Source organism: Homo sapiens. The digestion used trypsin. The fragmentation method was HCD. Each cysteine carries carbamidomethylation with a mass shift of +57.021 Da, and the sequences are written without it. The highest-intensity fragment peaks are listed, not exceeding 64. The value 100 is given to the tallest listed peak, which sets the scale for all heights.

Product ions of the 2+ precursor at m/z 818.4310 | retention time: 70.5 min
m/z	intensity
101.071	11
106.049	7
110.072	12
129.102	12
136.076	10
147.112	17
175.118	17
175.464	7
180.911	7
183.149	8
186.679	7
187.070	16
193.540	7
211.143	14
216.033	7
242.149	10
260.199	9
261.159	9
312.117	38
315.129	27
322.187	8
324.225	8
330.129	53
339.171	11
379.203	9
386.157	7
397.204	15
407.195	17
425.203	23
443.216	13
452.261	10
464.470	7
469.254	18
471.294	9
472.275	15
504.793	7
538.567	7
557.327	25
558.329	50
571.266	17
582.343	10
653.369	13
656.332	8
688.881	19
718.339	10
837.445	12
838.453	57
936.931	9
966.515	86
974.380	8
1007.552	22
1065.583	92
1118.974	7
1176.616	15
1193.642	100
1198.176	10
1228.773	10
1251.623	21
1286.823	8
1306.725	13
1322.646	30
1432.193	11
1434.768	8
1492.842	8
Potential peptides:
* (+42.01)-EGTIQVQGQALFFR, probability 99%
Elemental formula: C74H114N20O22
Bonds covered: 10 of 13
Fragment matches:
m/z 175.118: y1
m/z 322.187: y2
m/z 469.254: y3
m/z 582.343: y4
m/z 653.369: y5
m/z 838.453: y7
m/z 966.515: y8
m/z 1065.583: y9
m/z 1193.642: y10
m/z 1306.725: y11
m/z 330.129: b3
m/z 443.216: b4
m/z 571.266: b5
m/z 1176.616: y10-NH3
m/z 312.117: b3-H2O
m/z 425.203: b4-H2O
m/z 242.149: int(IQ)
m/z 261.159: int(LF)
m/z 101.071: Imm-Q